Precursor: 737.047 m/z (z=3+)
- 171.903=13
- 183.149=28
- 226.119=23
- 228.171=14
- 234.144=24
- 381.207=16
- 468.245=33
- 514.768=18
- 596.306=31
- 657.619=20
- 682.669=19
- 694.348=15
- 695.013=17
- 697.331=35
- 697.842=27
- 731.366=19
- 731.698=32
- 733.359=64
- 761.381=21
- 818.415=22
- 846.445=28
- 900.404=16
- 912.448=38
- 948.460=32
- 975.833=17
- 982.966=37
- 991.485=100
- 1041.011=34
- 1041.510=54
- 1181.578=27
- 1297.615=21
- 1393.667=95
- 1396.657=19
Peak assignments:
- y2, 234.144
- y3, 381.207
- y4, 468.245
- y5, 596.306
- y6, 733.359
- y7, 846.445
- y10, 1181.578
- y12, 1393.667
- y12++, 697.331
- y13++, 761.381
- y14++, 818.415
- y16++, 912.448
- y18++, 991.485
- y19++, 1041.011
- y19+++, 694.348
- b2, 228.171
- b10++, 514.768
- y18-NH3++, 982.966
- prec-NH3+++, 731.366
- prec-NH3+++ isotope, 731.698
- y19++ isotope, 1041.510
Sequence: KVSASTNKPDTSFIHQSFSK
Chance of being right: 99%
Other possibilities: n/a
Modifications: none
Molecular formula: C97H153N27O32
Calculated mass: 2208.1175 Da
Explained intensity: 75%
Bonds covered: 13 of 19
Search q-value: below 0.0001
Protein match: Metal-dependent carboxypeptidase (BATR1942_08895, A0ABN3ZD92)
Organism: Bacillus atrophaeus
Residues whose order the peaks leave open: S3-A4, S5-T6, P9-D10, T11-F13, S19-K20

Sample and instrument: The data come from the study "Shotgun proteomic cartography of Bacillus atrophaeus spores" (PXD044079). Sample source (organism): Bacillus atrophaeus ATCC 9372. Recorded for this sample: strain: ATCC 9372; material: spores; extract: SDS-PAGE single band, trypsin digest. Proteolysis: trypsin. Spectrometer: Q Exactive HF.